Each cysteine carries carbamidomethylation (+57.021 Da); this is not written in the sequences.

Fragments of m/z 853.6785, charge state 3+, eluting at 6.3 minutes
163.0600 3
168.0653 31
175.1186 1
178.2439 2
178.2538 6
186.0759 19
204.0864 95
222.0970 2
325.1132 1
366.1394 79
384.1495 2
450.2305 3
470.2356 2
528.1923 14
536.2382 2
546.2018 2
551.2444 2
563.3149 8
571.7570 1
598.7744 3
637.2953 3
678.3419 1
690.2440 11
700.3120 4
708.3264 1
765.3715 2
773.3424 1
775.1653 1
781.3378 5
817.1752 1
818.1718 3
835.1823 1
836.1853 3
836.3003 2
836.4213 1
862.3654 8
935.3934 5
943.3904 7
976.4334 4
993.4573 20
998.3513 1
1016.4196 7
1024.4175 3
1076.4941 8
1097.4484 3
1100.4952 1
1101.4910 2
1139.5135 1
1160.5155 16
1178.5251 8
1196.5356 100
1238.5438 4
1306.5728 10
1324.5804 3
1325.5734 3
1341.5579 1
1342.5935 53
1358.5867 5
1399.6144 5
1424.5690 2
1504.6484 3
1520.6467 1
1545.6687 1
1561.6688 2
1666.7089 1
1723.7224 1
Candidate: N[Glycan:HexNAc3Hex5Fuc1]NSDISSTR
Estimated confidence: 0.90
Other possibilities: none
Elemental formula: C97H163N17O62 | Mass error: +0.5 ppm | Intensity explained: 77% | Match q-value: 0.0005 | Source protein: Immunoglobulin heavy constant mu (IGHM, P01871) | Order taken from the database: S6-T8
Fragment assignments:
175.1186: y1
450.2305: y4
563.3149: y5
678.3419: y6
765.3715: y7
168.0653: oxonium HexNAc-2H2O
186.0759: oxonium HexNAc-H2O
204.0864: oxonium HexNAc
366.1394: oxonium HexHexNAc
528.1923: oxonium Hex2HexNAc
598.7744: Y1++
700.3120: Y2++
773.3424: Y2+Fuc++
781.3378: Y3++
862.3654: Y4++
943.3904: Y5++
993.4573: Y0
1196.5356: Y1
1342.5935: Y1+Fuc
1399.6144: Y2
1545.6687: Y2+Fuc
1561.6688: Y3
1723.7224: Y4

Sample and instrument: The sample was sourced from Homo sapiens. Sample conditions: material: blood plasma IgG; clinical group: healthy control. Proteins were subjected to digestion with trypsin. Mass spectrometer Orbitrap Fusion Lumos, fragmentation HCD.